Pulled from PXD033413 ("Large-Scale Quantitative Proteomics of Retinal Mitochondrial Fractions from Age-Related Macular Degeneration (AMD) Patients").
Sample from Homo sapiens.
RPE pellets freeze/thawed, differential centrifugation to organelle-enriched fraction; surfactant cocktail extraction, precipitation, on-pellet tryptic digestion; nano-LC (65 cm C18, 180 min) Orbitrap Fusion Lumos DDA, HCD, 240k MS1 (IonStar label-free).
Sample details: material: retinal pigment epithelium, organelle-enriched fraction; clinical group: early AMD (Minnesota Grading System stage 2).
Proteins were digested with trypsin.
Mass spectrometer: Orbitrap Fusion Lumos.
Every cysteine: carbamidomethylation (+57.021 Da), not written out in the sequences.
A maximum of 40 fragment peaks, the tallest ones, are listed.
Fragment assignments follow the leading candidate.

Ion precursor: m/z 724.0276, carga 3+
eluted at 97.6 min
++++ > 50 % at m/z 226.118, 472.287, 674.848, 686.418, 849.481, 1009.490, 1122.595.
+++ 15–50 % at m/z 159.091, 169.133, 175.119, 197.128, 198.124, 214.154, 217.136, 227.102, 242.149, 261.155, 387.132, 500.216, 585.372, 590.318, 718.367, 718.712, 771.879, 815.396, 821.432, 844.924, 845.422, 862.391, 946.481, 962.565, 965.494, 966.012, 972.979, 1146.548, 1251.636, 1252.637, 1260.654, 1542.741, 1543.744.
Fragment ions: 175.119 = y1 | 472.287 = y4 | 821.432 = y6 | 1009.490 = y8 | 1146.548 = y9 | 1542.741 = y13 | 771.879 = y13^2+ | 815.396 = y14^2+ | 972.979 = y17^2+ | 226.118 = b2 | 198.124 = a2 | 159.091 = immonium W | 1543.744 = y13 13C
Best match: PQTTISPADLHGMWYPTVR
Match probability: 90%
Calculated mass: 2169.0677 Da
Explained intensity: 33%
Protein's organism: Homo sapiens
Measured neutral mass: 2169.061 Da